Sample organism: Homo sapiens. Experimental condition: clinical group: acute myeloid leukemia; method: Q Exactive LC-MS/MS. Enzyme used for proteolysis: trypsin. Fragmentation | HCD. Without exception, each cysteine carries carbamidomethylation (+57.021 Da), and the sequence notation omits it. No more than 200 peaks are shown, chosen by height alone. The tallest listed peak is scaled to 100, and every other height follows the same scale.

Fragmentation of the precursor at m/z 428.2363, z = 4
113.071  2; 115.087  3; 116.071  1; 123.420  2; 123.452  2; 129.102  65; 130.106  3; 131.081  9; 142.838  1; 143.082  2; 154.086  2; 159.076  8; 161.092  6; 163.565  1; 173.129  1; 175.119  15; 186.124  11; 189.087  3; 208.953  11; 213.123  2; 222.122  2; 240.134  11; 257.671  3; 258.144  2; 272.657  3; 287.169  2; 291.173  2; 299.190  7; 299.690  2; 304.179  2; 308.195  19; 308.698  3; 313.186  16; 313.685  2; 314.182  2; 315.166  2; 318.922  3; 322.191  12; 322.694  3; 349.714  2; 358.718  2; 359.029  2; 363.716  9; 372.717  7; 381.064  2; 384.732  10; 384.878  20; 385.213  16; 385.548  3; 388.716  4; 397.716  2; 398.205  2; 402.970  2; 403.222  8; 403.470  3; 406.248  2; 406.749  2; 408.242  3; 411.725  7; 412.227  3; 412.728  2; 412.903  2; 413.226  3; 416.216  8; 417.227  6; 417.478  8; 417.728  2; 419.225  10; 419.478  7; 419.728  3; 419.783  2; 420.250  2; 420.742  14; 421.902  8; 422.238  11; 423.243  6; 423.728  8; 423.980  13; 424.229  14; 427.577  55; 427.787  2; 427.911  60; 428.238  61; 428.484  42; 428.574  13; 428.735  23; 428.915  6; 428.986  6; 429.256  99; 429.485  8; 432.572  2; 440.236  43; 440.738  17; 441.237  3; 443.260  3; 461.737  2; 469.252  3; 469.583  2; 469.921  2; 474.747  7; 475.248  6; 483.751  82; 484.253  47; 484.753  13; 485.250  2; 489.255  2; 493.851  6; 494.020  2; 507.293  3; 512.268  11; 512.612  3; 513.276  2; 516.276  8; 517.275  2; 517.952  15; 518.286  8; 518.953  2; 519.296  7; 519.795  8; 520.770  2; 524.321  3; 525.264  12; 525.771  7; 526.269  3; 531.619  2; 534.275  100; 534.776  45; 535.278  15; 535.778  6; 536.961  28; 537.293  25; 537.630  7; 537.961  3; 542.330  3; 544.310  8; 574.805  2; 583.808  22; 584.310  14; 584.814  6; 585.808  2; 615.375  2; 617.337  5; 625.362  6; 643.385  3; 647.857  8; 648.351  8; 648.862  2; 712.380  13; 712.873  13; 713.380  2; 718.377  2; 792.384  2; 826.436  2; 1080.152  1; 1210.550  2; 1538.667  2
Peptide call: TGKEKVTSGSTTTTRR
Probability: 0.99
Not ruled out: none in contention
Modified residues: none | Monoisotopic mass: 1708.9068 Da | Precursor mass error: +5.4 ppm | Matched intensity: 49% | Protein: Fibrinogen alpha chain (FGA, P02671) | Protein positions: 444-459 | Observed mass: 1708.916 Da | Residues the ladder does not order: S10-R15
Interpreted peaks: y1 (175.119), y7^2 (411.725), y8^2 (440.236), y9^2 (483.751), y10^2 (534.275), y11^2 (583.808), y12^2 (647.857), y13^2 (712.380), y14^3 (517.952), y14^4 (388.716), y15^3 (536.961), y15^4 (402.970), b2 (159.076), b3 (287.169), b4 (416.216), b5 (544.310), b5^2 (272.657), b6 (643.385), b6^2 (322.191), b7^2 (372.717), b15^3 (512.612), y5-17 (617.337), y6-17 (718.377), y9-18^2 (474.747), y10-18^2 (525.264), y11-18^2 (574.805), b4-18 (398.205), b6-18 (625.362), b6-18^2 (313.186), b7-18^2 (363.716), a2 (131.081), precursor-18^4 (423.728), precursor-17^4 (423.980), internal TS-28 (161.092), internal GK (186.124), internal TS (189.087), internal KE-18 (240.134), internal KE (258.144), internal GKE (315.166), internal GKEK (443.260), b6-18^2 13C (313.685), b6^2 13C (322.694), y7^2 13C (412.227), y7^2 13C2 (412.728), precursor-17^4 13C (424.229), y8^2 13C (440.738), y8^2 13C2 (441.237), y9-18^2 13C (475.248), y9^2 13C (484.253), y9^2 13C2 (484.753), y14^3 13C (518.286), y10-18^2 13C (525.771), y10-18^2 13C2 (526.269), y10^2 13C (534.776), y10^2 13C2 (535.278), y10^2 13C3 (535.778), y15^3 13C (537.293), y15^3 13C2 (537.630), y15^3 13C3 (537.961), y11^2 13C (584.310), y11^2 13C2 (584.814)